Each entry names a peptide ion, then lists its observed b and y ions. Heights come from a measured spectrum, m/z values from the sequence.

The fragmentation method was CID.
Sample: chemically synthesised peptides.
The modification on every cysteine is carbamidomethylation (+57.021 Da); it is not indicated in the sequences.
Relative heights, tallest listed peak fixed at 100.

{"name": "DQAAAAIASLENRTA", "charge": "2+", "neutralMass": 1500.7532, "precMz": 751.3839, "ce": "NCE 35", "mz": [244.093, 315.130, 347.204, 386.167, 431.225, 457.204, 461.247, 523.285, 528.241, 590.289, 594.323, 629.841, 641.325, 656.336, 703.373, 706.860, 712.362, 790.405, 799.394, 861.442, 912.479, 974.527, 1041.521, 1045.564, 1116.601, 1155.564, 1187.638, 1258.675, 1311.665], "rel": [3.2, 6.8, 5.7, 6.7, 0.1, 9.6, 23.6, 0.4, 21.3, 41.5, 1.2, 1.3, 42.5, 100.0, 24.0, 98.2, 51.7, 60.8, 17.7, 60.2, 12.0, 26.5, 20.4, 21.2, 11.4, 5.6, 4.4, 3.4, 17.5], "assignment": ["b2", "b3", "y3", "b4", "y8^2+", "b5", "y4", "y10^2+", "b6", "y5", "y12^2+", "y13^2+", "b7", "b13^2+", "y6", "b14^2+", "b8", "y7", "b9", "y8", "b10", "y9", "b11", "y10", "y11", "b12", "y12", "y13", "b13"]}

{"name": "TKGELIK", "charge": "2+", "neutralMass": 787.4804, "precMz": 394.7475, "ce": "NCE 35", "mz": [147.113, 208.611, 230.150, 251.665, 260.197, 265.153, 280.176, 287.171, 321.695, 344.224, 373.281, 416.214, 502.324, 529.298, 559.345, 642.382, 687.440], "rel": [8.2, 0.3, 14.4, 0.4, 3.0, 0.8, 1.1, 1.4, 1.4, 16.0, 12.8, 2.8, 2.1, 4.1, 100.0, 17.1, 2.7], "assignment": ["y1", "b4^2+", "b2", "y4^2+", "y2", "b5^2+", "y5^2+", "b3", "b6^2+", "y6^2+", "y3", "b4", "y4", "b5", "y5", "b6", "y6"]}

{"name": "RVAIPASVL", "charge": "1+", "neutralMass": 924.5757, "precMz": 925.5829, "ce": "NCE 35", "mz": [318.202, 327.214, 389.239, 440.298, 486.292, 537.351, 599.376, 608.388, 670.413, 695.420, 769.482, 794.488], "rel": [1.1, 23.4, 1.1, 42.0, 55.8, 3.6, 8.4, 16.4, 0.5, 46.0, 2.6, 100.0], "assignment": ["y3", "b3", "y4", "b4", "y5", "b5", "y6", "b6", "y7", "b7", "y8", "b8"]}

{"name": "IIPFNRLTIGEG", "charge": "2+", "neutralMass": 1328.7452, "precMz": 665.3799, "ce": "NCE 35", "mz": [205.082, 227.175, 262.103, 371.224, 373.214, 375.187, 427.766, 430.235, 471.297, 476.235, 478.290, 552.296, 563.343, 585.340, 589.319, 608.838, 627.864, 741.441, 745.420, 854.525, 859.463, 955.572, 1006.532, 1068.656, 1103.584, 1125.678, 1216.668], "rel": [0.2, 1.6, 1.0, 0.1, 0.1, 1.2, 0.1, 0.1, 0.1, 0.6, 0.1, 100.0, 0.5, 0.3, 0.3, 0.7, 8.2, 0.4, 0.4, 1.1, 0.4, 1.9, 0.3, 2.6, 9.1, 0.5, 0.1], "assignment": ["y2", "b2", "y3", "b6^2+", "y7^2+", "y4", "b7^2+", "y8^2+", "b4", "y5", "b8^2+", "y10^2+", "b10^2+", "b5", "y6", "y11^2+", "b11^2+", "b6", "y7", "b7", "y8", "b8", "y9", "b9", "y10", "b10", "y11"]}

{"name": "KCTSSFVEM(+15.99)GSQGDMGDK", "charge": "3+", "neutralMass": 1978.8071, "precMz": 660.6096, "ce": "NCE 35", "mz": [195.594, 225.604, 239.110, 262.140, 282.626, 283.118, 289.133, 311.629, 319.161, 356.160, 390.181, 405.694, 419.174, 447.685, 450.202, 470.216, 477.213, 521.202, 543.733, 564.245, 565.229, 572.244, 585.724, 622.250, 635.258, 679.789, 708.300, 708.792, 711.313, 750.309, 752.308, 765.814, 795.824, 810.381, 831.334, 837.341, 846.348, 859.845, 894.362, 917.358, 926.363, 939.424, 1041.398, 1086.459, 1143.481, 1170.440, 1230.513, 1269.509, 1358.572], "rel": [3.8, 0.7, 1.5, 9.2, 3.8, 1.6, 7.7, 4.1, 34.3, 6.2, 11.7, 12.5, 12.8, 5.8, 30.0, 18.0, 7.7, 43.7, 70.1, 15.3, 30.2, 26.1, 100.0, 77.0, 25.8, 20.6, 16.0, 16.0, 27.9, 28.8, 2.5, 21.0, 4.0, 49.3, 12.0, 20.9, 10.0, 17.4, 46.2, 38.8, 5.7, 33.4, 16.7, 7.5, 3.8, 7.0, 2.2, 0.3, 0.6], "assignment": ["b3^2+", "y4^2+", "b4^2+", "y2", "b5^2+", "y5^2+", "b2", "y6^2+", "y3", "b6^2+", "b3", "b7^2+", "y8^2+", "y9^2+", "y4", "b8^2+", "b4", "y10^2+", "b9^2+", "b5", "y5", "b10^2+", "y11^2+", "y6", "y12^2+", "b12^2+", "b13^2+", "y13^2+", "b6", "y7", "y14^2+", "b14^2+", "y15^2+", "b7", "b15^2+", "y8", "y16^2+", "b16^2+", "y9", "b17^2+", "y17^2+", "b8", "y10", "b9", "b10", "y11", "b11", "y12", "b12"]}

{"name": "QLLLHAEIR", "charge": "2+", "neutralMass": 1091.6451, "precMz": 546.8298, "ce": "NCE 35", "mz": [175.119, 242.150, 288.203, 303.192, 313.174, 355.234, 369.716, 403.232, 417.246, 426.259, 468.318, 482.801, 488.283, 605.377, 625.342, 676.414, 738.426, 805.457, 851.510, 918.541, 964.594], "rel": [17.7, 15.7, 100.0, 11.4, 19.9, 30.9, 20.9, 17.2, 17.4, 29.3, 19.4, 24.9, 51.3, 15.4, 69.6, 13.3, 44.9, 52.1, 55.9, 8.7, 15.2], "assignment": ["y1", "b2", "y2", "b5^2+", "y5^2+", "b3", "y6^2+", "b7^2+", "y3", "y7^2+", "b4", "y8^2+", "y4", "b5", "y5", "b6", "y6", "b7", "y7", "b8", "y8"]}

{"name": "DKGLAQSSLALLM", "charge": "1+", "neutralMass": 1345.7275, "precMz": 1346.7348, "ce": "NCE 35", "mz": [414.235, 447.264, 485.272, 560.348, 613.330, 647.380, 700.362, 734.412, 787.394, 862.470, 900.479, 933.507, 971.516, 1046.591, 1084.600, 1103.613, 1197.684, 1231.708], "rel": [0.3, 0.1, 2.1, 0.2, 5.2, 0.5, 4.0, 0.6, 2.8, 0.9, 12.4, 0.6, 21.0, 0.4, 59.5, 0.7, 100.0, 15.1], "assignment": ["b4", "y4", "b5", "y5", "b6", "y6", "b7", "y7", "b8", "y8", "b9", "y9", "b10", "y10", "b11", "y11", "b12", "y12"]}

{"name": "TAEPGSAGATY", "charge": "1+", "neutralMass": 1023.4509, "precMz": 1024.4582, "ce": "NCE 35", "mz": [354.166, 399.187, 411.187, 456.209, 482.225, 543.241, 569.257, 614.278, 626.278, 671.299, 723.331, 742.337, 843.384, 852.373, 923.411], "rel": [0.1, 0.1, 0.1, 0.3, 0.8, 2.1, 1.3, 9.1, 0.8, 3.1, 100.0, 21.2, 23.8, 11.0, 0.1], "assignment": ["y3", "b4", "y4", "b5", "y5", "b6", "y6", "b7", "y7", "b8", "y8", "b9", "b10", "y9", "y10"]}

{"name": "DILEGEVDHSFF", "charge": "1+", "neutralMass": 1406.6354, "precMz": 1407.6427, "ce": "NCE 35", "mz": [400.187, 471.245, 528.266, 537.246, 652.273, 657.309, 751.341, 756.377, 871.404, 880.384, 937.405, 1008.463, 1066.448, 1095.495, 1179.532, 1242.564, 1292.616], "rel": [0.2, 1.5, 1.1, 13.9, 15.7, 7.3, 10.1, 10.4, 6.6, 2.9, 31.1, 71.5, 12.4, 100.0, 20.8, 68.8, 33.4], "assignment": ["y3", "b4", "b5", "y4", "y5", "b6", "y6", "b7", "b8", "y7", "y8", "b9", "y9", "b10", "y10", "b11", "y11"]}

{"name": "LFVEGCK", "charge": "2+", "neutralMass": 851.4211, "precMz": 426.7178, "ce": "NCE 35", "mz": [147.113, 247.107, 261.160, 296.642, 307.143, 360.228, 364.165, 370.176, 489.271, 493.208, 546.292, 592.276, 706.323, 739.344], "rel": [0.4, 0.4, 39.2, 2.0, 0.4, 6.4, 8.0, 1.3, 3.3, 18.0, 0.2, 100.0, 0.7, 6.9], "assignment": ["y1", "y4^2+", "b2", "y5^2+", "y2", "b3", "y3", "y6^2+", "b4", "y4", "b5", "y5", "b6", "y6"]}

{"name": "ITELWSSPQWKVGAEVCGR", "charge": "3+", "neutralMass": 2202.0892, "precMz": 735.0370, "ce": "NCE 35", "mz": [215.139, 232.140, 246.123, 310.645, 344.182, 346.163, 374.674, 392.171, 424.208, 457.266, 488.256, 491.239, 581.295, 620.282, 643.345, 645.325, 678.851, 691.319, 693.851, 728.385, 748.341, 756.896, 780.883, 792.414, 817.409, 847.409, 856.936, 873.923, 914.462, 930.465, 975.504, 986.485, 994.986, 1014.996, 1042.520, 1045.510, 1161.583, 1228.600, 1289.642, 1356.695, 1386.695, 1455.763, 1512.785, 1583.822, 1712.864], "rel": [2.1, 1.3, 0.6, 0.5, 7.3, 1.2, 2.9, 11.8, 2.7, 9.6, 8.7, 21.4, 5.1, 20.1, 18.2, 6.2, 13.2, 36.3, 43.4, 7.2, 57.9, 9.8, 88.9, 16.5, 9.9, 16.0, 32.5, 100.0, 2.7, 31.9, 2.6, 5.1, 41.9, 3.3, 2.3, 8.7, 1.6, 5.4, 0.2, 1.6, 0.5, 1.9, 0.8, 0.1, 0.4], "assignment": ["b2", "y2", "y4^2+", "y5^2+", "b3", "y6^2+", "y7^2+", "y3", "y8^2+", "b4", "y9^2+", "y4", "y10^2+", "y5", "b5", "y11^2+", "b11^2+", "y6", "y12^2+", "b12^2+", "y7", "b13^2+", "y14^2+", "b14^2+", "b7", "y8", "b15^2+", "y15^2+", "b8", "y16^2+", "y9", "b17^2+", "y17^2+", "b18^2+", "b9", "y18^2+", "y10", "b10", "y11", "b11", "y12", "b12", "b13", "b14", "b15"]}

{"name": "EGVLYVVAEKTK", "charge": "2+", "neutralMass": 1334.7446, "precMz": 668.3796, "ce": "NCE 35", "mz": [248.160, 286.140, 338.205, 376.255, 387.740, 399.224, 469.271, 505.298, 525.813, 562.287, 575.348, 576.335, 595.327, 603.858, 661.356, 675.404, 760.424, 774.472, 831.461, 937.535, 960.504, 1050.619, 1088.599, 1149.688, 1189.646, 1206.709], "rel": [11.8, 19.9, 0.2, 19.3, 1.1, 5.8, 4.8, 21.9, 36.9, 13.8, 16.0, 58.3, 1.1, 23.5, 13.1, 48.8, 12.6, 100.0, 8.8, 97.9, 17.4, 38.6, 5.3, 1.2, 8.0, 0.7], "assignment": ["y2", "b3", "y6^2+", "y3", "y7^2+", "b4", "y8^2+", "y4", "y9^2+", "b5", "y10^2+", "y5", "b11^2+", "y11^2+", "b6", "y6", "b7", "y7", "b8", "y8", "b9", "y9", "b10", "y10", "b11", "y11"]}

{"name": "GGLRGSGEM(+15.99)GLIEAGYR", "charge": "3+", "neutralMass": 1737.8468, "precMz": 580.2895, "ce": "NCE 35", "mz": [175.119, 198.106, 228.134, 293.159, 298.145, 338.182, 354.687, 357.680, 384.235, 395.204, 411.229, 431.198, 439.740, 441.257, 459.709, 466.241, 513.258, 516.251, 572.793, 585.310, 595.283, 606.290, 637.314, 649.806, 672.832, 678.317, 701.343, 708.367, 714.353, 756.367, 812.909, 821.452, 841.420, 861.388, 878.473, 918.410, 1025.508, 1031.494, 1144.578, 1211.573], "rel": [1.5, 0.3, 0.9, 0.5, 0.8, 9.8, 13.3, 1.8, 1.5, 42.8, 1.9, 9.6, 2.2, 2.3, 11.3, 35.8, 12.7, 100.0, 57.3, 3.4, 76.8, 2.7, 52.8, 2.0, 67.3, 1.5, 15.3, 76.1, 8.0, 3.3, 2.5, 4.7, 0.3, 3.2, 5.2, 8.9, 0.5, 12.2, 1.1, 0.1], "assignment": ["y1", "y3^2+", "b3", "b7^2+", "y5^2+", "y2", "y6^2+", "b8^2+", "b4", "y3", "y7^2+", "b9^2+", "y8^2+", "b5", "b10^2+", "y4", "y9^2+", "b11^2+", "b12^2+", "b7", "y5", "y11^2+", "b13^2+", "y12^2+", "b14^2+", "y13^2+", "b15^2+", "y6", "b8", "y14^2+", "y15^2+", "y7", "y16^2+", "b9", "y8", "b10", "y9", "b11", "b12", "y11"]}

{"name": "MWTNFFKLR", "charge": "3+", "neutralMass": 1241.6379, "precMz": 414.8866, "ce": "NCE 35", "mz": [175.119, 282.187, 288.203, 318.127, 355.721, 416.298, 419.175, 463.266, 478.228, 533.218, 556.306, 563.366, 680.286, 710.435, 824.478, 827.354, 925.525, 955.449], "rel": [2.1, 0.7, 2.3, 13.8, 1.7, 0.1, 0.1, 72.7, 0.2, 21.6, 100.0, 2.4, 2.3, 1.3, 0.7, 0.2, 0.2, 0.1], "assignment": ["y1", "y4^2+", "y2", "b2", "y5^2+", "y3", "b3", "y7^2+", "b7^2+", "b4", "y8^2+", "y4", "b5", "y5", "y6", "b6", "y7", "b7"]}